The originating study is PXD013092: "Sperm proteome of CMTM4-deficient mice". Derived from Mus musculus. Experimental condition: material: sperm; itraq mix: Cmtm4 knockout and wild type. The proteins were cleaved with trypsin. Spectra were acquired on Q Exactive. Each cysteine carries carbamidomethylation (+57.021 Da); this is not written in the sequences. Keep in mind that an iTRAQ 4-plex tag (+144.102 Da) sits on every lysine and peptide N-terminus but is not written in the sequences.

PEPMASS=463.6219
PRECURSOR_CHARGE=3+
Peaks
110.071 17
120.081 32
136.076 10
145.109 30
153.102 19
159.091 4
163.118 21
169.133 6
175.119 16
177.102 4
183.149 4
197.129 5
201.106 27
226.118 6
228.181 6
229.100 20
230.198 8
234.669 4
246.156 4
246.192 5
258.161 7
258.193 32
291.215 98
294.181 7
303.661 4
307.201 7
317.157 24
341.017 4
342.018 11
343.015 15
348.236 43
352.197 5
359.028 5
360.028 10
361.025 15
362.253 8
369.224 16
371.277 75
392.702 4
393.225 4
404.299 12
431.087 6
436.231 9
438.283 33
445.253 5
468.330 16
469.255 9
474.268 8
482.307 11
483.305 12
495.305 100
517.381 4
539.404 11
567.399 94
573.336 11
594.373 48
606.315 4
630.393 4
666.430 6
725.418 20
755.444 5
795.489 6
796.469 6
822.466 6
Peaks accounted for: 291.215 (y1 +K), 438.283 (y2 +F), 495.305 (y3 +G), 594.373 (y4 +V), 725.418 (y5 +M), 822.466 (y6 +P), 258.193 (b1 +L), 371.277 (b2 +I), 468.330 (b3 +P), 567.399 (b4 +V), 795.489 (b6 +PM), 230.198 (a1), 539.404 (a4), 169.133 (int. PV-CO), 197.129 (int. PV), 201.106 (int. PM-CO), 229.100 (int. PM), 294.181 (int. PVP), 120.081 (F immonium), 145.109 (cleaved tag)
Best hit: LIPVPMVGFK [99%]
Modified residues: only the fixed ones; Formula: C62[13C]6H113N13[15N]2O13S; Monoisotopic mass: 1387.8505 Da; Precursor error: -4.8 ppm; Backbone bonds with an ion: 9 of 9; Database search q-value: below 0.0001; Protein match: Nuclear pore complex protein Nup54 (Nup54, Q8BTS4); Residues: 325-334; Organism: Mus musculus; Order taken from the database: none